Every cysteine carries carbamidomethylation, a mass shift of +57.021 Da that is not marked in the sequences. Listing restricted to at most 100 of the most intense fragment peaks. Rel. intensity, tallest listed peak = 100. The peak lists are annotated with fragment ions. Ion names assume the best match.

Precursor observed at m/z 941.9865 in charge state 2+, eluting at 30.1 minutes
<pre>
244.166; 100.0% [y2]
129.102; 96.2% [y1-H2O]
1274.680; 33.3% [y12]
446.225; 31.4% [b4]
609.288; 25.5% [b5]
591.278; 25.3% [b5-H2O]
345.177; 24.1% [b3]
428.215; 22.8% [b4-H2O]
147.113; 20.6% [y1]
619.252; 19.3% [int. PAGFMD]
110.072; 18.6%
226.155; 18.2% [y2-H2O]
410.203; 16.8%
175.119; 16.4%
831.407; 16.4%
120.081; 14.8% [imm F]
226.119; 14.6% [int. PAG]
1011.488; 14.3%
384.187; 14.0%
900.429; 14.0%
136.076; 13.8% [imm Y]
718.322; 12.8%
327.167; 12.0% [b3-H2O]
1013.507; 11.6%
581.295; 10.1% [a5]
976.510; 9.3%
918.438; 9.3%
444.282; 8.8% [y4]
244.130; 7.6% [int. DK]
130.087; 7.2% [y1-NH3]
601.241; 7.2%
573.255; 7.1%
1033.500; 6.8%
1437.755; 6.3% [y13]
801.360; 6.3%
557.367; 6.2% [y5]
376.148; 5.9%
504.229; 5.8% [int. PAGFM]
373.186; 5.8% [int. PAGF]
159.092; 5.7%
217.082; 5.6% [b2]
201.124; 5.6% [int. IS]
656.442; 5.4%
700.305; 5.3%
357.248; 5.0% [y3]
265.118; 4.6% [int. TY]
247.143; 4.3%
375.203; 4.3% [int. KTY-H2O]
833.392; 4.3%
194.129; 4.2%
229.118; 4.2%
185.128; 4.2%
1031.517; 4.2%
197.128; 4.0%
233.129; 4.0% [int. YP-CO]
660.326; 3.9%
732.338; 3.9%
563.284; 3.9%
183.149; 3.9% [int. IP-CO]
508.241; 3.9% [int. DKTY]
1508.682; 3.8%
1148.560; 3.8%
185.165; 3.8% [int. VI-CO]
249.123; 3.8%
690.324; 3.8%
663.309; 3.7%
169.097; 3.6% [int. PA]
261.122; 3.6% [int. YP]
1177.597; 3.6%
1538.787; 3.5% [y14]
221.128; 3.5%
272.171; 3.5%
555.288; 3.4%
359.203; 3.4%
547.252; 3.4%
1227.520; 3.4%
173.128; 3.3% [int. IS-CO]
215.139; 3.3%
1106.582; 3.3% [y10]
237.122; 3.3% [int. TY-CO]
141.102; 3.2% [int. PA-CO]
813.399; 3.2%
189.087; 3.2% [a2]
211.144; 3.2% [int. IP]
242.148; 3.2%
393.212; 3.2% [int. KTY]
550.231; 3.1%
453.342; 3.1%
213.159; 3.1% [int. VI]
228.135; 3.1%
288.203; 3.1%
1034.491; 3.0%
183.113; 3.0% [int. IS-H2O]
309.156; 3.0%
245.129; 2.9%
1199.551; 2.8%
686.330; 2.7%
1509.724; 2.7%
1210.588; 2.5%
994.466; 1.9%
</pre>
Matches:
1) TDKTYPAGFMDVISIPK	almost certain, 99%
Mods: none
Precursor error: +2.0 ppm
Stretches of unproven order: T1-D2, P6-A7, G8-V12

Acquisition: Proteolysis: trypsin. Instrument = Q Exactive.